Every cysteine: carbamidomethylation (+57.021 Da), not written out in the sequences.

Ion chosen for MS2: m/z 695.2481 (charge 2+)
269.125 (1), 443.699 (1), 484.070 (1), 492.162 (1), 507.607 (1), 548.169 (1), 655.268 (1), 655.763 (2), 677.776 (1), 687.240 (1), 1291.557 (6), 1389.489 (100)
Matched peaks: 1389.489 prec
Call: Y(+79.97)EREQY(+79.97)ADR (confidence 0.60)

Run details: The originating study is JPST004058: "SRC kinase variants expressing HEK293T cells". Sample species: Homo sapiens. Sample conditions: strain: HEK293T; material: cell lysate; extract: TiO2 phosphopeptide enrichment. Protease for the digest: trypsin.